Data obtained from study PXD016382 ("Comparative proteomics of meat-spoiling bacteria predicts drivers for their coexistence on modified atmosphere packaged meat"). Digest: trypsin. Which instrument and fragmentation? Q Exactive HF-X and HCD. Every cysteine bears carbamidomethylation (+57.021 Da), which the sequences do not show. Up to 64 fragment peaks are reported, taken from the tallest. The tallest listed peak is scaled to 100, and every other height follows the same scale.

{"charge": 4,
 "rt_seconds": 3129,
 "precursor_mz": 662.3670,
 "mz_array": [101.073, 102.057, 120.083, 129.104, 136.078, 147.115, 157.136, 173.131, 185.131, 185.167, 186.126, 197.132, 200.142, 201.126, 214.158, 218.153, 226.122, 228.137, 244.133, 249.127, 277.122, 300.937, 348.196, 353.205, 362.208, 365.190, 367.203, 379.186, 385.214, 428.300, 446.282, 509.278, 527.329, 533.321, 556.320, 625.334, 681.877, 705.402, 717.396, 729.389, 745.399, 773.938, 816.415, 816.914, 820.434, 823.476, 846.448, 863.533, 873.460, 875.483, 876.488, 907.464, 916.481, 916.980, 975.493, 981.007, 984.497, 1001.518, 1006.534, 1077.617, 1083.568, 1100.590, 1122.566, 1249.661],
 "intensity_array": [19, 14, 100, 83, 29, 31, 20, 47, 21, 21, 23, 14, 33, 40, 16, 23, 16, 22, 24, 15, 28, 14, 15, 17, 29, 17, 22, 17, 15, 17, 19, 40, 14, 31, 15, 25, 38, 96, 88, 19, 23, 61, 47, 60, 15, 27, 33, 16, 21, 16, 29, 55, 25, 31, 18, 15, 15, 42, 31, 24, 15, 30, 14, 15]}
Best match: GKLFSPANGEVIAIDKVSDPVFSQK
Est. probability: 0.99
Lower-ranked matches: none found
Modified residues: none
Elemental formula: C120H192N30O37
Theoretical neutral mass: 2645.4065 Da
Precursor error: +12.2 ppm
Share of listed intensity explained: 56%
Backbone bonds with an ion: 15 of 24
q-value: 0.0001
Taxon: Carnobacterium divergens
Neutral mass: 2645.439 Da
Order not fixed by the main ion series: G1-K2, L3-F4, P6-E10, D15-K16, P20-V21, S23-Q24
Annotation: 101.073 -> Imm-Q, 102.057 -> Imm-E, 120.083 -> Imm-F, 129.104 -> y(1)-H2O+, 147.115 -> y(1)+, 157.136 -> int. IA-CO, 185.131 -> int. IA, 186.126 -> b(2)+, 197.132 -> int. PV, 244.133 -> int. DK, 348.196 -> int. LFS, 353.205 -> y(6)++, 362.208 -> y(3)+, 446.282 -> b(4)+, 509.278 -> y(4)+, 533.321 -> b(5)+, 625.334 -> y(11)++, 681.877 -> y(12)++, 705.402 -> y(6)+, 717.396 -> y(13)++, 773.938 -> y(14)++, 820.434 -> y(7)+, 823.476 -> y(15)++, 907.464 -> y(8)+, 984.497 -> b(10)-NH3+, 1001.518 -> b(10)+, 1006.534 -> y(9)+, 1083.568 -> b(11)-NH3+, 1100.590 -> b(11)+, 1249.661 -> y(11)+